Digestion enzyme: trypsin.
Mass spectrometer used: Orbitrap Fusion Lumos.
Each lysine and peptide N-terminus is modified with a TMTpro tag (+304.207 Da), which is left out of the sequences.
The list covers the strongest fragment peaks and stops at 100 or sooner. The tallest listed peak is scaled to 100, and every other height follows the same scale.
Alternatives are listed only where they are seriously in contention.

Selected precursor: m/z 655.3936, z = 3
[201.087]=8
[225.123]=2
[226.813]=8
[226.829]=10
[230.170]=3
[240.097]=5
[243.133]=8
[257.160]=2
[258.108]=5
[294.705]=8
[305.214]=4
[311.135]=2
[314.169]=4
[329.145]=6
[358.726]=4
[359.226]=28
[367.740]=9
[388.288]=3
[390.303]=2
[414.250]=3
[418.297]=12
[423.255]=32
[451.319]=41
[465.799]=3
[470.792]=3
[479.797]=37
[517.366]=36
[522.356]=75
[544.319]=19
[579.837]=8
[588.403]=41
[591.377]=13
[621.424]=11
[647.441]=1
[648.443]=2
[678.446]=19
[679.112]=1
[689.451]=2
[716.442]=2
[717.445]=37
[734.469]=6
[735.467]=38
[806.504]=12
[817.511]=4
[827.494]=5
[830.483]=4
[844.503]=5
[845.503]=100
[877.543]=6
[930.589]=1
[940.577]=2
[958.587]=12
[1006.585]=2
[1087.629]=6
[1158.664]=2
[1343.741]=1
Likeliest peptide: LVAEQIEAAGGVAK (prob. 0.99)
Monoisotopic mass: 1963.1599 Da | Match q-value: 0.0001 | Neutral mass: 1963.159 Da
Peak assignments: internal AE = 201.09, internal IE-H2O = 225.12, internal EQ-H2O = 240.10, internal IE = 243.13, internal EQ = 258.11, whole tag = 305.21, internal AEQ-H2O = 311.14, internal IEA = 314.17, internal AEQ = 329.15, a1 = 390.30, b1 = 418.30, y1 = 451.32, b2 = 517.37, y2 = 522.36, b3 = 588.40, y3 = 621.42, y4 = 678.45, a4 = 689.45, b4 = 717.45, y5 = 735.47, y6 = 806.50, a5 = 817.51, b5-H2O = 827.49, b5 = 845.50, y7 = 877.54, a6 = 930.59, b6-H2O = 940.58, b6 = 958.59, y8 = 1006.59, b7 = 1087.63, b8 = 1158.66, b11 = 1343.74